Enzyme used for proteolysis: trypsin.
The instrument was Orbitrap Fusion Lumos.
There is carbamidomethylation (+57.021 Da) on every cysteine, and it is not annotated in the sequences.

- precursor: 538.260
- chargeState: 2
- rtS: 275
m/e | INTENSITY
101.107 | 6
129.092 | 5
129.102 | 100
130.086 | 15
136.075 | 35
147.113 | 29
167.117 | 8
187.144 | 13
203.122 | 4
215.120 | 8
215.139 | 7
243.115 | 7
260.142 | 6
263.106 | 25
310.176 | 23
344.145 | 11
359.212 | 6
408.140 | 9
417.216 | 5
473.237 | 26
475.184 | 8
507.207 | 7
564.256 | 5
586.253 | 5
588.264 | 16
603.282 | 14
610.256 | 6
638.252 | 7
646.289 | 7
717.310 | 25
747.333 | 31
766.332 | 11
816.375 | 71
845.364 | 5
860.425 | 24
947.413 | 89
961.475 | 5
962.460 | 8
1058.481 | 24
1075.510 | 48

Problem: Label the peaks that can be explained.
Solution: 101.107 = a1, 129.102 = y1-H2O, 130.086 = y1-NH3, 136.075 = Y immonium, 147.113 = y1, 243.115 = b2-NH3, 260.142 = b2, 310.176 = y2, 344.145 = int VED, 359.212 = b3, 408.140 = int EDY, 473.237 = y3, 475.184 = int MVED, 507.207 = int VEDY, 586.253 = b5-NH3, 588.264 = y4, 603.282 = b5, 717.310 = y5, 766.332 = b6, 816.375 = y6, 947.413 = y7, 1075.510 = parent

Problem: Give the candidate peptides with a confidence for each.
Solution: KMVEDYYK
Confidence: 0.99
Alternative assignments: none in contention